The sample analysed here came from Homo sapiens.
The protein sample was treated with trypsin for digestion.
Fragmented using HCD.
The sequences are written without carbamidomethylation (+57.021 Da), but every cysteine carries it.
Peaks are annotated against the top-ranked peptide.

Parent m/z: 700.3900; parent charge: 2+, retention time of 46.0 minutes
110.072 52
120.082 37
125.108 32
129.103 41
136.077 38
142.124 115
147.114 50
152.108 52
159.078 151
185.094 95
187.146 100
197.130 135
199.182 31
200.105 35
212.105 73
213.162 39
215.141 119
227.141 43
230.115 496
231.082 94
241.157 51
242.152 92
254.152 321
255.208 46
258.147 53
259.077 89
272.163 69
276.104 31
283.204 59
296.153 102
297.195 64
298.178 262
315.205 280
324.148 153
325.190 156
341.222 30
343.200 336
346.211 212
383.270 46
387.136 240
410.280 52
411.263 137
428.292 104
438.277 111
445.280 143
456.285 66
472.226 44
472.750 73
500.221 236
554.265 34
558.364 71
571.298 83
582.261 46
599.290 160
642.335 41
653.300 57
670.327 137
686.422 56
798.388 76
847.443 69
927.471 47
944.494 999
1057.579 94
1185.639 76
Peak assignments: 147.11 [y1 +K], 346.21 [y3 +AQ], 445.28 [y4 +V], 558.36 [y5 +L], 847.44 [y7 +CQ(+0.98)], 944.49 [y8 +P], 472.75 [y8²⁺], 1057.58 [y9 +L], 1185.64 [y11 +GA], 215.14 [b2 +LT], 272.16 [b3 +G], 343.20 [b4 +A], 456.29 [b5 +L], 129.10 [y1-H2O], 258.15 [y2-NH3], 927.47 [y8-NH3], 197.13 [b2-H2O], 254.15 [b3-H2O], 325.19 [b4-H2O], 438.28 [b5-H2O], 187.15 [a2], 315.21 [a4], 428.29 [a5], 159.08 [internal TG], 200.11 [internal AQ], 212.11 [internal TGA-H2O], 213.16 [internal LV], 230.12 [internal TGA], 242.15 [internal GAL], 387.14 [internal PCQ(+0.98)], 500.22 [internal LPCQ(+0.98)], 599.29 [internal PCQ(+0.98)LV], 670.33 [internal PCQ(+0.98)LVA]
Interpretation: LTGALPCQ(+0.98)LVAQK
Estimated confidence: very strong
Not ruled out: none found
Mods: deamidation on Q8; Formula: C61H106N16O19S; Theoretical neutral mass: 1398.7541 Da; Intensity explained: 71%; Protein match: Tectonic-1 (TCTN1, Q2MV58); Location: 445-457; Organism: Homo sapiens